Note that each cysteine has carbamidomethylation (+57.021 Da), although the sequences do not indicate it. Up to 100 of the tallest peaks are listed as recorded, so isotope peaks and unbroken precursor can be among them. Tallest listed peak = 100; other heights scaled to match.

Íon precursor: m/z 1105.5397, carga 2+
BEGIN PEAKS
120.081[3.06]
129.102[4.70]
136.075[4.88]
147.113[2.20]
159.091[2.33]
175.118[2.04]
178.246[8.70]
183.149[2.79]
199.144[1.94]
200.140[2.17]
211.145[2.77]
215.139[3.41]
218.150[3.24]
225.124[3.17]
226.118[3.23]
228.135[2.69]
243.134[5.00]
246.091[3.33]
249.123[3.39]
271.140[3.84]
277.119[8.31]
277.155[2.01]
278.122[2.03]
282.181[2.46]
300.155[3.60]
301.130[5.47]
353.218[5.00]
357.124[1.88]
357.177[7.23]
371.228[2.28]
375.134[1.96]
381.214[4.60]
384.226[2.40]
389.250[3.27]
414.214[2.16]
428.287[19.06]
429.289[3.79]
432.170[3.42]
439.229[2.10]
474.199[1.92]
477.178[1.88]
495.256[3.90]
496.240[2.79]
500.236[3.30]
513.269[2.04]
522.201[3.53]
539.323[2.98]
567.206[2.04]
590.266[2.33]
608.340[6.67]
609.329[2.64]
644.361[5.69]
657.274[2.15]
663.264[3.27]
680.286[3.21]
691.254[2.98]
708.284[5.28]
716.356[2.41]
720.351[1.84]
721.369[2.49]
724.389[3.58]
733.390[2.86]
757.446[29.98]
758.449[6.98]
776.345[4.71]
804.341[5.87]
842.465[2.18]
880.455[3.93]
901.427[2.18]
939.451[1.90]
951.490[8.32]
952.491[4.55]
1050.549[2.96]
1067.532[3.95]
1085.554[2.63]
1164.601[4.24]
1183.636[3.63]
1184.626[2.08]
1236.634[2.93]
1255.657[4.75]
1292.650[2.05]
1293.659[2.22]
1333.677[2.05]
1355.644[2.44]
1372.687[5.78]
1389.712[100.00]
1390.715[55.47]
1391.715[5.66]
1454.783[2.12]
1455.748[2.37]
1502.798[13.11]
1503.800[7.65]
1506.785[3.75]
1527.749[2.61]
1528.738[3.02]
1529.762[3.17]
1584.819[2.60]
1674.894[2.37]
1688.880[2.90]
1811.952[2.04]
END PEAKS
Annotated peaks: y12 = 1389.712, y12 M+1 = 1390.715, y13 = 1502.798, y8 = 951.490, b2 = 277.119, y13 M+1 = 1503.800, b6-NH3 = 804.341, y12-NH3 = 1372.687, y12 M+2 = 1391.715, internal-NW = 301.130, b5 = 708.284, internal-EI = 243.134, y8 M+1 = 952.491, y10 = 1164.601, y7 = 880.455, b4 = 522.201, internal-MNW = 432.170, internal-IT = 215.139, a2 = 249.123, internal-MN = 246.091, y3 = 389.250, internal-PQ = 226.118, a5 = 680.286, internal-EI-H2O = 225.124, imm(F) = 120.081, b5-NH3 = 691.254, y9 = 1050.549, y14 = 1688.880, y6 = 733.390, internal-LP-CO = 183.149, internal-LP = 211.145, y6-NH3 = 716.356, imm(W) = 159.091, y11 M+1 = 1293.659, internal-NWL = 414.214, internal-PQNV = 439.229, y11 = 1292.650, y1 = 175.118, b2 M+1 = 278.122, internal-EMN = 375.134, internal-EMN-H2O = 357.124
Top hit: FEMNWLPQNVAFNTEITR [0.99]
Elemental formula: C100H148N26O29S
Monoisotopic mass: 2209.0626 Da
Bonds covered: 12 of 17
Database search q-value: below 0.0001
Residues whose order the peaks leave open: F1-E2, M3-N4, N13-E15, I16-T17

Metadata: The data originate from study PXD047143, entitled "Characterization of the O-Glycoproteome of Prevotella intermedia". The sample material stems from Prevotella intermedia ATCC 25611 = DSM 20706. Protein cleavage by trypsin. Mass spectrometer used: Orbitrap Fusion Lumos.